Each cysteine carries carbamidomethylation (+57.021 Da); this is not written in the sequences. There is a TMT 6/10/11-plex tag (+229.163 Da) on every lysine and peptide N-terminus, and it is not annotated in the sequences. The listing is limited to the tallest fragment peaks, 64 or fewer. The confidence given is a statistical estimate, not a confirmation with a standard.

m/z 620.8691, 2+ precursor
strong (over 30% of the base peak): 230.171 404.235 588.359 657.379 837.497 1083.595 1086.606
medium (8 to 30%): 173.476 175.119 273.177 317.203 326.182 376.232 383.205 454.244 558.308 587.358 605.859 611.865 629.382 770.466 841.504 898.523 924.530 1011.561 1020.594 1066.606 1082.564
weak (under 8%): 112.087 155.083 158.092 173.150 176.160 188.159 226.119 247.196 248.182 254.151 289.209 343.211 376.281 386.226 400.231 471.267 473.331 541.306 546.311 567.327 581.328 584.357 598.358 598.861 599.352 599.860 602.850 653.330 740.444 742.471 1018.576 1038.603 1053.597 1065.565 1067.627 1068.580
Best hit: SSPGVIAGPAR
How sure: probable, 90%
Modifications: only the fixed ones; Molecular formula: C51[13C]4H94N15[15N]O16; Error: +7.9 ppm; Explained intensity: 50%; Cleavages seen: 9 of 10; From protein: TNase-like domain-containing protein (CHLRE_01g048150v5, A0A2K3E7W0); Position in protein: 64-74; Species: Chlamydomonas reinhardtii; Observed mass: 1239.724 Da; Peptide ends: one end was not made by the enzyme; Residues the ladder does not order: P9-A10
Peak annotations:
- 175.119: y1
- 343.211: y3
- 400.231: y4
- 471.267: y5
- 584.357: y6
- 740.444: y8
- 837.497: y9
- 924.530: y10
- 317.203: b1
- 404.235: b2
- 558.308: b4
- 657.379: b5
- 770.466: b6
- 841.504: b7
- 898.523: b8
- 1066.606: b10
- 158.092: y1-17
- 326.182: y3-17
- 383.205: y4-17
- 454.244: y5-17
- 567.327: y6-17
- 386.226: b2-18
- 289.209: a1
- 629.382: a5
- 742.471: a6
- 611.865: parent-18^2
- 155.083: internal-PG
- 226.119: internal-AGP
- 254.151: internal-PGV
- 112.087: immonium R-17
- 230.171: whole tag

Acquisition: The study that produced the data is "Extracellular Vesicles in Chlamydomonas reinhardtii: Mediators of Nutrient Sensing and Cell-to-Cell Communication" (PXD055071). Taxon: Chlamydomonas reinhardtii. Conditions of this sample: material: extracellular vesicles from culture medium. Enzyme: trypsin. The instrument was Orbitrap Fusion, and the fragmentation method was HCD.